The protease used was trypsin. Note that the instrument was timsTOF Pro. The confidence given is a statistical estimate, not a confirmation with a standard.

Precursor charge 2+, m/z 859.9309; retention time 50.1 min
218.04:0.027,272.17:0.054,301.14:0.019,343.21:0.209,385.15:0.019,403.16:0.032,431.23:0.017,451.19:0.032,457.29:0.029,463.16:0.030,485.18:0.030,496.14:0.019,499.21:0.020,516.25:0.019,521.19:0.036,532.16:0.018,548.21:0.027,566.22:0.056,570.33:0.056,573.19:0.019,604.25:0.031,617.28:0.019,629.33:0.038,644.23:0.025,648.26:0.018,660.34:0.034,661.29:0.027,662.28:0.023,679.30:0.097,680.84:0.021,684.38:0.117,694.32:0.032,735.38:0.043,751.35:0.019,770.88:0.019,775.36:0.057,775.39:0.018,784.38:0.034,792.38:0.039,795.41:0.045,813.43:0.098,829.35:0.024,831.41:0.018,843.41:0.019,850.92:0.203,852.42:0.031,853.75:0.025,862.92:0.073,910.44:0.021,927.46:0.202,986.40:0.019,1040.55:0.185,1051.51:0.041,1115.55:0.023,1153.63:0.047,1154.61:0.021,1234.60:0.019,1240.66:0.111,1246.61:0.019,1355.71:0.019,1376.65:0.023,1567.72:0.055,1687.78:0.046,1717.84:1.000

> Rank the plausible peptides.
1. YSNNSLLNENNIAPR: 99%

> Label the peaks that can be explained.
y2	272.17
y3	343.21
y5	570.33
y6	684.38
y7	813.43
y8	927.46
y9	1040.55
y10	1153.63
y11	1240.66
b5	566.22
b6	679.30
b7	792.38
b12	1376.65
y7-H2O	795.41
y8-NH3	910.44
b5-H2O	548.21
b6-H2O	661.29
b6-NH3	662.28
b7-NH3	775.36
precursor-H2O^2	850.92
int. SNNS	403.16